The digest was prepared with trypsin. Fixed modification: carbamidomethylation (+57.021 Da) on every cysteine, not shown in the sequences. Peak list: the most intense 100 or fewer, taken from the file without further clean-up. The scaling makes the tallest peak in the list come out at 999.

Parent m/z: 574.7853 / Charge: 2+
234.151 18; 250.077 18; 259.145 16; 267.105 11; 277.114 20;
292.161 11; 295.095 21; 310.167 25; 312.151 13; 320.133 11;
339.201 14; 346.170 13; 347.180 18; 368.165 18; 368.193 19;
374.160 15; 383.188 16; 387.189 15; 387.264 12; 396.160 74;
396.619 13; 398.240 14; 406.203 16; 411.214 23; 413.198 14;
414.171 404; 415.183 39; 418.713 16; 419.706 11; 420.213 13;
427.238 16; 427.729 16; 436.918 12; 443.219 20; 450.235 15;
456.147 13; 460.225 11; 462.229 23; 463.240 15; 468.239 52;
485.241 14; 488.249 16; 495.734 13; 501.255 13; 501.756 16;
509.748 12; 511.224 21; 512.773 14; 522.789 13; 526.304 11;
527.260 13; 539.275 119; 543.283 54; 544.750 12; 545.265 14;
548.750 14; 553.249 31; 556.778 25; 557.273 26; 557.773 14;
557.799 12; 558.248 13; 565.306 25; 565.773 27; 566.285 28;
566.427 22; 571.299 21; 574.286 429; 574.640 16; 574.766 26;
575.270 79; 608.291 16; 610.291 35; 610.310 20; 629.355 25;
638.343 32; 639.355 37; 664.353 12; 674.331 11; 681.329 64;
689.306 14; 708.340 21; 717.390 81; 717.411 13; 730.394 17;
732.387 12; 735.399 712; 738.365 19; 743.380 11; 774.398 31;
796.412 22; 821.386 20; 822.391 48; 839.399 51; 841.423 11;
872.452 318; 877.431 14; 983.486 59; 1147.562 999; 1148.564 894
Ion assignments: 310.17 [y2] | 411.21 [y3] | 468.24 [y4] | 539.28 [y5] | 638.34 [y6] | 735.40 [y7] | 872.45 [y8] | 501.26 [y9++] | 277.11 [b2] | 414.17 [b3] | 511.22 [b4] | 610.29 [b5] | 681.33 [b6] | 839.40 [b8] | 292.16 [y2-H2O] | 450.24 [y4-H2O] | 717.39 [y7-H2O] | 427.73 [y8-H2O++] | 983.49 [y9-H2O] | 396.16 [b3-H2O] | 821.39 [b8-H2O] | 565.77 [p-H2O++] | 1148.56 [p] | 267.11 [internal-Q[+0.9840]H]
Putative peptide: FQ[+0.9840]HPVAGTYK (0.99)
PTMs: deamidation on Q2
Molecular formula: C54H77N13O15
Error: -8.8 ppm
Matched intensity: 52%
Bond coverage: 8 of 9
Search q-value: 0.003
Measured neutral mass: 1147.556 Da
Stretches of unproven order: Y9-K10